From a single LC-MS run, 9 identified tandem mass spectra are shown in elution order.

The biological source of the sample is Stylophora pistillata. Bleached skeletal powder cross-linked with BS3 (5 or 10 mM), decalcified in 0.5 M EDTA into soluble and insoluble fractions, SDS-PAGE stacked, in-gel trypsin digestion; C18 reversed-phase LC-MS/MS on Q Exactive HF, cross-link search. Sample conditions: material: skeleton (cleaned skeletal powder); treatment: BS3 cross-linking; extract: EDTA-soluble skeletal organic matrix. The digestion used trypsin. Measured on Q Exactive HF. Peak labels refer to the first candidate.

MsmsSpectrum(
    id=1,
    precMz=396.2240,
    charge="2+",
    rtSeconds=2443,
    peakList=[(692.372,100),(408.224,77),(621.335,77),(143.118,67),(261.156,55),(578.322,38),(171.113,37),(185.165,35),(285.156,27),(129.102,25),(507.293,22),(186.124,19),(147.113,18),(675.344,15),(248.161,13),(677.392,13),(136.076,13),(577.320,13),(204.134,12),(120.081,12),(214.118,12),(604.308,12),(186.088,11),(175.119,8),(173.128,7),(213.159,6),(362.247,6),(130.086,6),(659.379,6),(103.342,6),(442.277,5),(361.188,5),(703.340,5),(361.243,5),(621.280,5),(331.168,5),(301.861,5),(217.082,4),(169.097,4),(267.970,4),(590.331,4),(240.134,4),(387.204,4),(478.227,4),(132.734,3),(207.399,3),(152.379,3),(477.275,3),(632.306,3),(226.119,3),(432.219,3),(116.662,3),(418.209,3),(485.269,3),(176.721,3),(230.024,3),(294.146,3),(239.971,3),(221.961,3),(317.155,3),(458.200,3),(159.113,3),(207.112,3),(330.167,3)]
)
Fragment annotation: 147.113 [y1] | 204.134 [y2] | 261.156 [y3] | 408.224 [y4] | 507.293 [y5] | 621.335 [y6] | 692.372 [y7] | 171.113 [b2] | 285.156 [b3] | 129.102 [y1-18] | 130.086 [y1-17] | 186.124 [y2-18] | 604.308 [y6-17] | 675.344 [y7-17] | 143.118 [a2] | 186.088 [internal AN] | 214.118 [internal NV] | 361.188 [internal NVF] | 418.209 [internal NVFG] | 120.081 [imm. F]
Peptide candidates:
1. VANVFGGK - almost certain, 99%
Modified residues: none
Bond coverage: 7 of 7
From protein: Renin receptor (ATP6AP2, A0A2B4RYV7)
Residues: 166-173
Protein's organism: Stylophora pistillata

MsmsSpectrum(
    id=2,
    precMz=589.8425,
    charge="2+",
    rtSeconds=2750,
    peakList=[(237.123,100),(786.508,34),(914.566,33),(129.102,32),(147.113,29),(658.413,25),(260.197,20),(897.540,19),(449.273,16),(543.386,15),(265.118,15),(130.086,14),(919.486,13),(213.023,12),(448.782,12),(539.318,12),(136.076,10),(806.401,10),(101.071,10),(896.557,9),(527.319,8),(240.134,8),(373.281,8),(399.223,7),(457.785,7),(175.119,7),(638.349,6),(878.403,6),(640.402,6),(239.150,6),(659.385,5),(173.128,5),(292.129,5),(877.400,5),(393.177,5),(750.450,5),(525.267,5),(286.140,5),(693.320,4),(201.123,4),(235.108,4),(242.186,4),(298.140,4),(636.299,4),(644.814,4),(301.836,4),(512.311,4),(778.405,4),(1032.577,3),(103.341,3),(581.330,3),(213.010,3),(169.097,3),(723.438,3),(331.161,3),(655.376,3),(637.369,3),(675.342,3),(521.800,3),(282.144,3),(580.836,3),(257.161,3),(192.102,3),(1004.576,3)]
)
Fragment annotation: 147.113 [y1] | 260.197 [y2] | 373.281 [y3] | 543.386 [y5] | 658.413 [y6] | 786.508 [y7] | 914.566 [y8] | 457.785 [y8^2] | 539.318 [y9^2] | 265.118 [b2] | 393.177 [b3] | 636.299 [b5] | 693.320 [b6] | 806.401 [b7] | 919.486 [b8] | 1032.577 [b9] | 129.102 [y1-18] | 130.086 [y1-17] | 242.186 [y2-18] | 640.402 [y6-18] | 896.557 [y8-18] | 897.540 [y8-17] | 448.782 [y8-18^2] | 449.273 [y8-17^2] | 237.123 [a2] | 778.405 [a7] | 1004.576 [a9] | 580.836 [precursor-18^2] | 581.330 [precursor-17^2] | 257.161 [internal QK] | 286.140 [internal DGI] | 292.129 [internal YQ] | 399.223 [internal DGIL] | 101.071 [imm. Q] | 136.076 [imm. Y]
Peptide candidates:
1. TYQKDGILLK - almost certain, 99%
Modified residues: none
Bond coverage: 9 of 9
From protein: Neurexin-like protein (M1SN50)
Residues: 161-170
Protein's organism: Stylophora pistillata

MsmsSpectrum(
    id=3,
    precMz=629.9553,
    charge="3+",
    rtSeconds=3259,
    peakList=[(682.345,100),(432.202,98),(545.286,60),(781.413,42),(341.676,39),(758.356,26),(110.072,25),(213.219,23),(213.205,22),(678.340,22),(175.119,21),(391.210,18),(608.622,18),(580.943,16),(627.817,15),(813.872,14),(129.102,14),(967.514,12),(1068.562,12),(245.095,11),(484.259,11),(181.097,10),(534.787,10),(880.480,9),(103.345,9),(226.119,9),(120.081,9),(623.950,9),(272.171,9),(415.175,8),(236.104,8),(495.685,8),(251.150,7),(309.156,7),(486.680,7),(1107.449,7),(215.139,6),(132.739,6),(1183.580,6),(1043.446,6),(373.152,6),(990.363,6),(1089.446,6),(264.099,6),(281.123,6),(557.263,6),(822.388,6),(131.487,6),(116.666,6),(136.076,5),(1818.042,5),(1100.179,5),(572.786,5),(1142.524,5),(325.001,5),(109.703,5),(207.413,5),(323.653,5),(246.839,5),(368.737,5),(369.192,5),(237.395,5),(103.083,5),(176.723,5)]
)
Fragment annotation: 175.119 [y1] | 432.202 [y3] | 545.286 [y4] | 682.345 [y5] | 341.676 [y5^2] | 781.413 [y6] | 391.210 [y6^2] | 880.480 [y7] | 967.514 [y8] | 484.259 [y8^2] | 1068.562 [y9] | 534.787 [y9^2] | 1183.580 [y10] | 627.817 [y11^2] | 678.340 [y12^2] | 758.356 [y13^2] | 822.388 [y14^2] | 580.943 [y15^3] | 245.095 [b2] | 373.152 [b3] | 1107.449 [b10] | 415.175 [y3-17] | 813.872 [y14-17^2] | 181.097 [b2-64] | 309.156 [b3-64] | 990.363 [b9-18] | 1043.446 [b10-64] | 608.622 [precursor-64^3] | 623.950 [precursor-18^3] | 226.119 [internal PQ] | 251.150 [internal HL] | 110.072 [imm. H]
Peptide candidates:
1. M[+15.9949]PQC[+57.0215]TADTSVVHLPC[+57.0215]R - almost certain, 99%
Modified residues: oxidation on M1, carbamidomethylation on C4 and carbamidomethylation on C15
Bond coverage: 14 of 15
From protein: Frizzled-4 (Fzd4, A0A2B4SXW0)
Residues: 471-486
Protein's organism: Stylophora pistillata

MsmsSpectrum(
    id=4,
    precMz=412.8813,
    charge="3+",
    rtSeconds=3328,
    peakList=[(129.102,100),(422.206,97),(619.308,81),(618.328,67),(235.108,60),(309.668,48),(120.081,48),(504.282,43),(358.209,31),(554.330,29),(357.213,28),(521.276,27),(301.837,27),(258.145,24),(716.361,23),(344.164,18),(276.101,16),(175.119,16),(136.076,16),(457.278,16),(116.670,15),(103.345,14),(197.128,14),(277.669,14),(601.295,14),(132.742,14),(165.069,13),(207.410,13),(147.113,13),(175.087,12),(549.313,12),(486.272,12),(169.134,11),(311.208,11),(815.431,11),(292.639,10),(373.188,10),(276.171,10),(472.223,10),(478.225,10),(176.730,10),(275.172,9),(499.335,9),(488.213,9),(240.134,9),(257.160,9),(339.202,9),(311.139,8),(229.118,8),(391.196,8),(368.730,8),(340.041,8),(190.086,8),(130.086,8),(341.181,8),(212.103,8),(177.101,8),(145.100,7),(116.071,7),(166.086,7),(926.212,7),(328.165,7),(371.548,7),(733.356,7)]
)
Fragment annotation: 147.113 [y1] | 275.172 [y2] | 422.206 [y3] | 521.276 [y4] | 618.328 [y5] | 309.668 [y5^2] | 733.356 [y6] | 391.196 [b3] | 504.282 [b4] | 619.308 [b5] | 716.361 [b6] | 815.431 [b7] | 129.102 [y1-18] | 130.086 [y1-17] | 257.160 [y2-18] | 258.145 [y2-17] | 358.209 [y3-64] | 457.278 [y4-64] | 554.330 [y5-64] | 277.669 [y5-64^2] | 373.188 [b3-18] | 486.272 [b4-18] | 601.295 [b5-18] | 235.108 [a2] | 169.134 [internal PV-28] | 197.128 [internal PV] | 229.118 [internal LD] | 276.101 [internal M[+15.9949]Q] | 276.171 [internal FK] | 344.164 [internal PVM[+15.9949]] | 357.213 [internal KLD] | 472.223 [internal PVM[+15.9949]Q] | 120.081 [imm. F]
Peptide candidates:
1. DFKLDPVM[+15.9949]QK - almost certain, 99%
Modified residues: oxidation on M8
Bond coverage: 7 of 9
From protein: Golgi apparatus protein 1 (GLG1, A0A2B4RWU0)
Residues: 705-714
Protein's organism: Stylophora pistillata

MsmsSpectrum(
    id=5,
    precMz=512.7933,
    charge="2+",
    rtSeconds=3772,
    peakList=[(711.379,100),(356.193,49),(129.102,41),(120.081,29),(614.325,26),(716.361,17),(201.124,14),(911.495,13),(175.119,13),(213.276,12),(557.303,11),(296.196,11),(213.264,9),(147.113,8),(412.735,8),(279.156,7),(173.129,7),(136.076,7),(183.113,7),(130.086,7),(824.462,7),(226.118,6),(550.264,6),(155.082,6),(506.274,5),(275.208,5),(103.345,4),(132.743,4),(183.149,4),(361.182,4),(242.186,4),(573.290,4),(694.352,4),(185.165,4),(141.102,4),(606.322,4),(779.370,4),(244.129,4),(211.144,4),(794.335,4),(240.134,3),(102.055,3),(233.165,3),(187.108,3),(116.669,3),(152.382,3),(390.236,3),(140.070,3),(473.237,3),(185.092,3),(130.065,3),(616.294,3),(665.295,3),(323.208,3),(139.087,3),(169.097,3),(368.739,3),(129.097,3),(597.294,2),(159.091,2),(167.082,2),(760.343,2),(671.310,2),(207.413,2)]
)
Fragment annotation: 175.119 [y1] | 361.182 [y3] | 557.303 [y5] | 279.156 [y5^2] | 614.325 [y6] | 711.379 [y7] | 356.193 [y7^2] | 824.462 [y8] | 412.735 [y8^2] | 911.495 [y9] | 201.124 [b2] | 597.294 [y6-17] | 694.352 [y7-17] | 183.113 [b2-18] | 296.196 [b3-18] | 173.129 [a2] | 155.082 [internal PG] | 183.149 [internal LP-28] | 211.144 [internal LP] | 102.055 [imm. E]
Peptide candidates:
1. ISLPGPVGER - almost certain, 99%
Modified residues: none
Bond coverage: 7 of 9
From protein: Collagen alpha-1(VI) chain (COL6A1, A0A2B4SIF3)
Residues: 270-279
Protein's organism: Stylophora pistillata

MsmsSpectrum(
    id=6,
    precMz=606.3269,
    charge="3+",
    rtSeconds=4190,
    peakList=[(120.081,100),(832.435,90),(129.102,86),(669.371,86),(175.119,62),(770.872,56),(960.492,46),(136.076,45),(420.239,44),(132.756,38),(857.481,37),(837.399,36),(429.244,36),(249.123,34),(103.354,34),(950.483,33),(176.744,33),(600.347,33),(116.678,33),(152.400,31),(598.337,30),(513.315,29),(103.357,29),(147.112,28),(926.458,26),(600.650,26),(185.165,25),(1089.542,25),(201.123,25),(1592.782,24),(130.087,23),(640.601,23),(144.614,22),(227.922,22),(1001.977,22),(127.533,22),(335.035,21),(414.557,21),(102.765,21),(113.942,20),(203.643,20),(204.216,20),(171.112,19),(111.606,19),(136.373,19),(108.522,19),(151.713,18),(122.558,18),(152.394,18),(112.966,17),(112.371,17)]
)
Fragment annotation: 175.119 [y1] | 598.337 [y4] | 669.371 [y5] | 832.435 [y6] | 960.492 [y7] | 1089.542 [y8] | 171.112 [b2] | 513.315 [b5] | 600.347 [b6] | 857.481 [b8] | 429.244 [b8^2] | 420.239 [b8-18^2] | 600.650 [precursor-17^3] | 120.081 [imm. F] | 136.076 [imm. Y]
Peptide candidates:
1. LGRSVSKEQYAFLYR - almost certain, 99%
Modified residues: none
Bond coverage: 9 of 14
From protein: Deoxyribonuclease gamma (DNASE1L3, A0A2B4STH0)
Residues: 151-165
Protein's organism: Stylophora pistillata

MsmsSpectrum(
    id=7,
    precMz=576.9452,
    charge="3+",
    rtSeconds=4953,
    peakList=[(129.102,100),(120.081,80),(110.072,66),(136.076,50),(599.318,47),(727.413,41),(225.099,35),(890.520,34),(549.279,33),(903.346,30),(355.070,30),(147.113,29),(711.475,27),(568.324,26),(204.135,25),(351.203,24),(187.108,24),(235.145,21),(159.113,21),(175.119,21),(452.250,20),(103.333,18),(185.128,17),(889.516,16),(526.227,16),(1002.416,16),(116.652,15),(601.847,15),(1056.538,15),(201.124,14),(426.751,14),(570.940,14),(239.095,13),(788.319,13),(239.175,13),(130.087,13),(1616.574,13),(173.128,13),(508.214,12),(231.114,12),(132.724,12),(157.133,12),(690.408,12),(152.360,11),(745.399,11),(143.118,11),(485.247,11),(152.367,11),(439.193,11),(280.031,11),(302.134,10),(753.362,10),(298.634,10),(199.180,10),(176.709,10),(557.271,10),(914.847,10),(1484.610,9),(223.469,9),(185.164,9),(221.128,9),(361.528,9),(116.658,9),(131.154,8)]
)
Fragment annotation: 147.113 [y1] | 204.135 [y2] | 351.203 [y3] | 452.250 [y4] | 599.318 [y5] | 727.413 [y6] | 1056.538 [y9] | 225.099 [b2] | 439.193 [b4] | 526.227 [b5] | 788.319 [b7] | 903.346 [b8] | 1002.416 [b9] | 129.102 [y1-18] | 130.087 [y1-17] | 187.108 [y2-17] | 508.214 [b5-18] | 570.940 [precursor-18^3] | 302.134 [internal SVD] | 110.072 [imm. H] | 120.081 [imm. F]
Peptide candidates:
1. HSVDSFDDVKFTFGK - almost certain, 99%
Modified residues: none
Bond coverage: 12 of 14

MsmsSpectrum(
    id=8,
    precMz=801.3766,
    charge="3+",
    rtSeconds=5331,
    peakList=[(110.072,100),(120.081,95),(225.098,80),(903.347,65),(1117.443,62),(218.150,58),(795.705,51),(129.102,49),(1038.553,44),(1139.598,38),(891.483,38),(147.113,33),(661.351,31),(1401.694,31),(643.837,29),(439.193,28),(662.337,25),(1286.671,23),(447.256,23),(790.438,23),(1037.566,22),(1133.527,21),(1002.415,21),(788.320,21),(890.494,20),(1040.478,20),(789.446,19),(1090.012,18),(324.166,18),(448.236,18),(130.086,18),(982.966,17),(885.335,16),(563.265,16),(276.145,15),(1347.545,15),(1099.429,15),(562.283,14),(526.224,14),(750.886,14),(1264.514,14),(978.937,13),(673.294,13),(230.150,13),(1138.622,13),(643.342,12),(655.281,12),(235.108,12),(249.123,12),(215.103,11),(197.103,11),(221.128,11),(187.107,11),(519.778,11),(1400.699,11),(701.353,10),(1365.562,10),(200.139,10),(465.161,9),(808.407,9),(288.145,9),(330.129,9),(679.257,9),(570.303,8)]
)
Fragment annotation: 147.113 [y1] | 218.150 [y2] | 447.256 [y4] | 562.283 [y5] | 661.351 [y6] | 789.446 [y7] | 890.494 [y8] | 1037.566 [y9] | 643.342 [y11^2] | 1400.699 [y12] | 225.098 [b2] | 324.166 [b3] | 439.193 [b4] | 526.224 [b5] | 673.294 [b6] | 788.320 [b7] | 903.347 [b8] | 1002.415 [b9] | 1117.443 [b10] | 1264.514 [b11] | 1365.562 [b12] | 129.102 [y1-18] | 130.086 [y1-17] | 200.139 [y2-18] | 655.281 [b6-18] | 885.335 [b8-18] | 1099.429 [b10-18] | 1347.545 [b12-18] | 197.103 [a2] | 795.705 [precursor-17^3] | 187.107 [internal SV] | 215.103 [internal VD] | 221.128 [internal FT-28] | 230.150 [internal TK] | 235.108 [internal SF] | 249.123 [internal FT] | 330.129 [internal DDV] | 465.161 [internal DSFD] | 110.072 [imm. H] | 120.081 [imm. F]
Peptide candidates:
1. HSVDSFDDVDFTFTKVDTQAK - almost certain, 99%
Modified residues: none
Bond coverage: 18 of 20

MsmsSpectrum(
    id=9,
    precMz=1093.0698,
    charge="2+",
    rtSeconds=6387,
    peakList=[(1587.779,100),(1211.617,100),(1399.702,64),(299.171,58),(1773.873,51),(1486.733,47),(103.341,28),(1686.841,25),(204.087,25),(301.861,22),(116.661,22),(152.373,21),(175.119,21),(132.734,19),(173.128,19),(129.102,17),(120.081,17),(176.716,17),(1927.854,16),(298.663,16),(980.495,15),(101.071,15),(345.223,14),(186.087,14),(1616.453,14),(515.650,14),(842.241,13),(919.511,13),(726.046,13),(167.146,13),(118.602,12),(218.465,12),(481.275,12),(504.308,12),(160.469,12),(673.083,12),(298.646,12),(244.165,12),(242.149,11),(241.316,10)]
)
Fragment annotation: 175.119 [y1] | 345.223 [y3] | 1211.617 [y10] | 1399.702 [y12] | 1486.733 [y13] | 1587.779 [y14] | 1686.841 [y15] | 1773.873 [y16] | 299.171 [b3] | 481.275 [b5-18] | 186.087 [internal GQ] | 242.149 [internal QI] | 101.071 [imm. Q] | 120.081 [imm. F]
Peptide candidates:
1. IGQISVTSSTPFQFAFEGIR - highly likely, 90%
Modified residues: none
Bond coverage: 9 of 19
From protein: MAM and LDL-receptor class A domain-containing protein 1 (MALRD1, A0A2B4S394)
Residues: 4825-4844
Protein's organism: Stylophora pistillata